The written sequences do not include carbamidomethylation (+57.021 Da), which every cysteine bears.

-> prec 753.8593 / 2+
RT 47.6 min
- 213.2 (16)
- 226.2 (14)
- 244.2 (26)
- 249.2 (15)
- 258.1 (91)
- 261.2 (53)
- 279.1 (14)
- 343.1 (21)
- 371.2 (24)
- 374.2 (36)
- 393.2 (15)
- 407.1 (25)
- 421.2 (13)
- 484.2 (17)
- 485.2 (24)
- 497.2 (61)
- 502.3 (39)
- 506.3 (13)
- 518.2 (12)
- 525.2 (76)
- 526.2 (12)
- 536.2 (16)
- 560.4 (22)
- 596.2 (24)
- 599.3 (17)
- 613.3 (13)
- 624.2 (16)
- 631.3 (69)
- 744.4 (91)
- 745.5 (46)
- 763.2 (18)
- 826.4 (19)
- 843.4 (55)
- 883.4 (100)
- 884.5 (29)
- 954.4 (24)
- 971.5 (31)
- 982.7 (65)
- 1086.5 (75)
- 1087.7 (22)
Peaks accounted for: 599.3 y4, 826.4 y6, 883.4 y7, 982.7 y8, 560.4 y9²⁺, 525.2 b4, 624.2 b5, 371.2 b3-NH3, 213.2 a2, 497.2 a4, 596.2 a5, 744.4 precursor-H2O²⁺, 526.2 b4 isotope, 884.5 y7 isotope
First choice: (pyro)-QEFHVGNLYFNR
ID confidence: almost certain, 99%
Calculated monoisotopic mass: 1505.7052 Da | Error: -0.7 ppm | Explained intensity: 42% | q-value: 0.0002 | From protein: 1-pyrroline-5-carboxylate dehydrogenase 2 (putC, P94391) | Residues whose order the peaks leave open: Q1-F3, N7-L8, Y9-R12

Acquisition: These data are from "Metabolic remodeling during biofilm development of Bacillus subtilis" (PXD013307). Sample from Bacillus subtilis subsp. subtilis NCIB 3610 = ATCC 6051 = DSM 10. Enzymatic digestion was performed using trypsin. Dissociation method: HCD. Fragment m/z values are accurate only to about 0.5.